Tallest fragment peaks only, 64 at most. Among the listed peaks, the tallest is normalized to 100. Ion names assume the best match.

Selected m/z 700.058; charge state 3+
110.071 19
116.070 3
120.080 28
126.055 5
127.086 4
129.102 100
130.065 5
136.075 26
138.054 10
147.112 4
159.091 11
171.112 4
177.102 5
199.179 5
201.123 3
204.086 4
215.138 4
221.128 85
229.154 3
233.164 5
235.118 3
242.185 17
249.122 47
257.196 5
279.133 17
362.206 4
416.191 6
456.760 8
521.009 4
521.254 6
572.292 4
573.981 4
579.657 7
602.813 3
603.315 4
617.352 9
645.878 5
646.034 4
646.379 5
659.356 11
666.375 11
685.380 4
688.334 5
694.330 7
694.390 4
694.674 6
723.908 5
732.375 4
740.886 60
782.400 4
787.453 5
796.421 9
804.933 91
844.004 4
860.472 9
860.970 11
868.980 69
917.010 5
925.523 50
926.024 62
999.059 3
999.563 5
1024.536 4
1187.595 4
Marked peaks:
y12 2+ 804.933
a2 221.128
y13 2+ 868.980
y14 2+ isotope 926.024
y11 2+ 740.886
y14 2+ 925.523
b2 249.122
imm F 120.080
imm Y 136.075
imm H 110.071
y2 279.133
int(LK) 242.185
y15 3+ 666.375
y10 2+ 659.356
y13-NH3 2+ isotope 860.970
y12-NH3 2+ 796.421
y14 3+ 617.352
y13-NH3 2+ 860.472
y7 2+ 456.760
y13 3+ 579.657
y3 416.191
y14-NH3 2+ 917.010
int(KK) 257.196
y15 2+ isotope 999.563
y4 572.292
y6-NH3 782.400
y11-NH3 2+ 732.375
y9-NH3 1187.595
y8-NH3 1024.536
b3 362.206
y9 2+ isotope 603.315
int(HP) 235.118
y9 2+ 602.813
y15 2+ 999.059
Peptide: TFLKKYLYEIARRHPY (prob. 99%)
Mods: none; Calculated mass: 2097.1524 Da; Share of listed intensity explained: 75%; Bonds covered: 11 of 15; Measured neutral mass: 2097.152 Da; Order not fixed by the main ion series: Y8-E9, I10-R12, P15-Y16

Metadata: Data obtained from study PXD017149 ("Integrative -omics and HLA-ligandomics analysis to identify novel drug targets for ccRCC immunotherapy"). Organism of origin: Homo sapiens. Sample details: material: tumor tissue; clinical group: clear cell renal cell carcinoma; extract: HLA class II peptides (Tü39 and L243 immunoprecipitation). Sample preparation did not include digestion with a protease. Acquired on LTQ Orbitrap with HCD.